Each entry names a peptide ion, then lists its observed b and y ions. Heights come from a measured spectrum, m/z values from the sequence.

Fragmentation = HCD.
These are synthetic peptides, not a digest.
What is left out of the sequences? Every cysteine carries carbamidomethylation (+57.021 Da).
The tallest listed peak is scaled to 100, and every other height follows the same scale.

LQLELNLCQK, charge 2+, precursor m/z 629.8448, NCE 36
```text
147.1128 (13) [y1]
242.1499 (100) [b2]
275.1714 (12) [y2]
355.2340 (8) [b3]
435.2020 (59) [y3]
548.2861 (21) [y4]
662.3290 (37) [y5]
775.4131 (38) [y6]
904.4557 (37) [y7]
1017.5397 (65) [y8]
```

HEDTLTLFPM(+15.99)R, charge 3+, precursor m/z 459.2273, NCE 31
```text
175.1190 (15) [y1]
210.1072 (18) [y3++]
267.1088 (18) [b2]
283.6414 (9) [y4++]
298.6374 (1) [b5++]
322.1544 (3) [y2]
349.1612 (5) [b6++]
382.1357 (13) [b3]
419.2071 (100) [y3]
483.1834 (40) [b4]
566.2755 (45) [y4]
596.2675 (28) [b5]
697.3151 (24) [b6]
780.4073 (6) [y6]
810.3992 (12) [b7]
```

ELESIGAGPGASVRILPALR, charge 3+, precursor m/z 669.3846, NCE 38
```text
175.1190 (25) [y1]
243.1339 (16) [b2]
288.2030 (1) [y2]
359.2401 (1) [y3]
372.1765 (4) [b3]
419.7847 (1) [y7++]
456.2929 (8) [y4]
459.2086 (2) [b4]
469.3189 (1) [y8++]
512.8349 (2) [y9++]
548.3535 (1) [y10++]
569.3770 (3) [y5]
576.8642 (1) [y11++]
625.3906 (9) [y12++]
653.9013 (26) [y13++]
682.4610 (4) [y6]
689.4199 (16) [y14++]
717.9306 (100) [y15++]
774.4727 (16) [y16++]
817.9886 (23) [y17++]
882.5099 (13) [y18++]
```

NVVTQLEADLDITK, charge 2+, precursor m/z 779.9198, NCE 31
```text
147.1128 (7) [y1]
214.1186 (100) [b2]
248.1605 (13) [y2]
313.1870 (48) [b3]
361.2445 (8) [y3]
414.2347 (12) [b4]
476.2715 (15) [y4]
542.2933 (5) [b5]
573.3060 (2) [y10++]
589.3555 (15) [y5]
623.8299 (2) [y11++]
655.3774 (8) [b6]
704.3825 (12) [y6]
775.4196 (30) [y7]
904.4622 (51) [y8]
1017.5463 (53) [y9]
1145.6049 (23) [y10]
1246.6525 (81) [y11]
1345.7209 (40) [y12]
```

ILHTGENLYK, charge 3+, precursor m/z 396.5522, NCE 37
```text
147.1128 (100) [y1]
310.1761 (94) [y2]
364.2343 (27) [b3]
423.2602 (18) [y3]
481.2405 (5) [y8++]
537.3031 (15) [y4]
651.3461 (5) [b6]
723.3672 (16) [y6]
765.3890 (12) [b7]
824.4149 (30) [y7]
```

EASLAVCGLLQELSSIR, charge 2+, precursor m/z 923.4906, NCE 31
```text
175.1190 (30) [y1]
201.0870 (11) [b2]
288.1190 (24) [b3]
288.2030 (4) [y2]
375.2350 (16) [y3]
401.2031 (7) [b4]
462.2671 (23) [y4]
472.2402 (28) [b5]
571.3086 (4) [b6]
575.3511 (15) [y5]
638.3399 (3) [y11++]
704.3937 (24) [y6]
832.4523 (31) [y7]
945.5364 (45) [y8]
1058.6205 (11) [y9]
1115.6418 (54) [y10]
1275.6726 (100) [y11]
1374.7410 (47) [y12]
1445.7781 (31) [y13]
```

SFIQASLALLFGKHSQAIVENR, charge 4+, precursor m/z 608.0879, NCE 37
```text
175.1190 (42) [y1]
235.1077 (78) [b2]
289.1619 (44) [y2]
418.2045 (37) [y3]
517.2729 (52) [y4]
527.2755 (34) [y9++]
591.3229 (25) [y10++]
619.8336 (63) [y11++]
630.3569 (24) [y5]
693.3679 (99) [y12++]
701.3940 (25) [y6]
749.9099 (57) [y13++]
806.4519 (47) [y14++]
829.4526 (36) [y7]
841.9705 (46) [y15++]
916.4847 (88) [y8]
942.0285 (60) [y17++]
977.5471 (32) [y18++]
1053.5436 (100) [y9]
1238.6600 (26) [y11]
```

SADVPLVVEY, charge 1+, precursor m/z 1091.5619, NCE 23
```text
274.1034 (2) [b3]
311.1237 (1) [y2]
373.1718 (8) [b4]
410.1922 (1) [y3]
470.2245 (4) [b5]
509.2606 (2) [y4]
583.3086 (25) [b6]
622.3447 (1) [y5]
682.3770 (80) [b7]
719.3974 (100) [y6]
781.4454 (54) [b8]
818.4658 (3) [y7]
910.4880 (33) [b9]
933.4928 (2) [y8]
```

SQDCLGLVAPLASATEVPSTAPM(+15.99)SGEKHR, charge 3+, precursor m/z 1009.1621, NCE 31
```text
175.1190 (15) [y1]
216.0979 (31) [b2]
312.1779 (5) [y2]
331.1248 (22) [b3]
479.2322 (6) [y8++]
491.1555 (12) [b4]
604.2396 (8) [b5]
657.3170 (23) [y12++]
661.2610 (5) [b6]
713.3689 (6) [y6]
774.3451 (9) [b7]
857.4149 (4) [y16++]
860.4043 (4) [y7]
873.4135 (8) [b8]
936.4495 (9) [y18++]
944.4506 (7) [b9]
957.4571 (24) [y8]
1028.4941 (10) [y9]
1041.5034 (55) [b10]
1041.5178 (55) [y20++]
1077.0364 (45) [y21++]
1126.5706 (30) [y22++]
1129.5419 (4) [y10]
1211.6234 (27) [y24++]
1216.5739 (6) [y11]
1225.6245 (4) [b12]
1268.1654 (6) [y25++]
1313.6267 (100) [y12]
1348.1808 (4) [y26++]
1412.6951 (12) [y13]
1541.7377 (12) [y14]
1642.7854 (8) [y15]
1713.8225 (4) [y16]
1800.8545 (7) [y17]
```

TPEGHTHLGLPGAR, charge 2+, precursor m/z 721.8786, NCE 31
```text
175.1190 (27) [y1]
199.1077 (14) [b2]
328.1503 (4) [b3]
385.1718 (4) [b4]
400.2303 (81) [y4]
410.7430 (7) [y8++]
461.2669 (5) [y9++]
522.2307 (10) [b5]
529.7963 (21) [y10++]
558.3071 (47) [y11++]
570.3358 (85) [y6]
622.8284 (33) [y12++]
623.2784 (13) [b6]
671.3547 (83) [y13++]
683.4199 (56) [y7]
760.3373 (11) [b7]
820.4788 (100) [y8]
873.4213 (18) [b8]
921.5265 (90) [y9]
930.4428 (13) [b9]
1043.5269 (23) [b10]
1058.5853 (17) [y10]
1115.6068 (26) [y11]
1244.6494 (21) [y12]
1268.6382 (4) [b13]
```

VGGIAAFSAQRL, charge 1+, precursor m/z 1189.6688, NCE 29
```text
288.2030 (15) [y2]
327.2027 (6) [b4]
398.2398 (13) [b5]
416.2616 (19) [y3]
469.2769 (27) [b6]
487.2987 (24) [y4]
574.3307 (17) [y5]
616.3453 (35) [b7]
703.3774 (16) [b8]
721.3992 (18) [y6]
774.4145 (23) [b9]
792.4363 (14) [y7]
863.4734 (12) [y8]
902.4730 (17) [b10]
1033.5789 (11) [y10]
1058.5741 (100) [b11]
1090.6003 (5) [y11]
```